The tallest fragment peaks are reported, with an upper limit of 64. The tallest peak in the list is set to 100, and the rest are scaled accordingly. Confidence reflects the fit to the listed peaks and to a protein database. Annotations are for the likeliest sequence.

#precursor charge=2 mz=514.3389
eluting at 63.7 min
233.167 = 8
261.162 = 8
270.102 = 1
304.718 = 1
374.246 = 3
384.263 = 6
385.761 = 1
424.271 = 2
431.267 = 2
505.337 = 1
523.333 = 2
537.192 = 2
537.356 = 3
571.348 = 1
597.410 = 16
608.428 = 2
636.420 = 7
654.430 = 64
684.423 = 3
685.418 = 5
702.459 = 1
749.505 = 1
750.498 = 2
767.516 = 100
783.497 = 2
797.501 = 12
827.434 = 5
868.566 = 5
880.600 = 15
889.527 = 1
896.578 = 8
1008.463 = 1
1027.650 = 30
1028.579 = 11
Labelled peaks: 597.410 y5; 654.430 y6; 767.516 y7; 384.263 y7^2; 880.600 y8; 261.162 b2; 374.246 b3; 431.267 b4; 684.423 b6; 797.501 b7; 896.578 b8; 750.498 y7-NH3; 233.167 a2; 505.337 prec-H2O^2; 424.271 int LGPR
Candidates:
  FLLGPRLVL: 99%
Modified residues: none; Molecular formula: C51H86N12O10; Calculated mass: 1026.6590 Da; Precursor error: +4.1 ppm; Backbone bonds with an ion: 7 of 8; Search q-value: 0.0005; Protein match: Transmembrane emp24 domain-containing protein 10 (TMED10, P49755); Observed mass: 1026.663 Da

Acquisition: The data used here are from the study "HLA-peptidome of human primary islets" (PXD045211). In terms of species, the sample is from Homo sapiens. Experimental condition: material: pancreatic islets; clinical group: non-diabetic donor; treatment: none (untreated); extract: HLA class I-bound peptides (W6/32 immunoprecipitation). No protease step here; the peptides were measured undigested. MS used: timsTOF SCP.